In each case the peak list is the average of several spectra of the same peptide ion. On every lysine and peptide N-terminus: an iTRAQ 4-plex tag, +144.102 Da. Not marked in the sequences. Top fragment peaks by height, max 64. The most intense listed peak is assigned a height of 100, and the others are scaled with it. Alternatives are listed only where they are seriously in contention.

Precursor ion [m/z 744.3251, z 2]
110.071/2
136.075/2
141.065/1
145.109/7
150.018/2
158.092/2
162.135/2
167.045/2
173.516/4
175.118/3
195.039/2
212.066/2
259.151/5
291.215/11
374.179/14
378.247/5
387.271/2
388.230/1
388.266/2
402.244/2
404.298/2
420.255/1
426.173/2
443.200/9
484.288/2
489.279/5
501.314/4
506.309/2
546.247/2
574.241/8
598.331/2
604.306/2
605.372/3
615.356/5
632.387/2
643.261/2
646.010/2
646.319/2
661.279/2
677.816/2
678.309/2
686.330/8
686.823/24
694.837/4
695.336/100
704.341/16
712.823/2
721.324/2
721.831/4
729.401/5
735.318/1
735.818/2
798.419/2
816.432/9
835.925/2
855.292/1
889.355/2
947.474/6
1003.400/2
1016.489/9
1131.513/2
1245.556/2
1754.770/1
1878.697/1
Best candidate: NDS[Phospho]MSNNNLVR
Certainty: firm, 99%
Modified residues: phosphorylation on S3; Chemical formula: C52[13C]3H95N19[15N]O24PS; Calculated monoisotopic mass: 1486.6357 Da; Bonds covered: 9 of 10
Assignments:
- 145.109: intact tag
- 158.092: y1-NH3+
- 175.118: y1+
- 259.151: b1+
- 374.179: b2+
- 387.271: y3+
- 443.200: b3-H3PO4+
- 484.288: y4-NH3+
- 501.314: y4+
- 574.241: b4-H3PO4+
- 598.331: y5-NH3+
- 615.356: y5+
- 661.279: b5-H3PO4+
- 695.336: precursor-H3PO4++
- 729.401: y6+
- 735.318: precursor-H2O++
- 735.818: precursor-NH3++
- 798.419: y7-H2O+
- 816.432: y7+
- 889.355: b7-H3PO4+
- 947.474: y8+
- 1003.400: b8-H3PO4+
- 1016.489: y9-H3PO4+
- 1131.513: y10-H3PO4+

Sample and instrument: Organism: Plasmodium falciparum. Fragmentation type: HCD.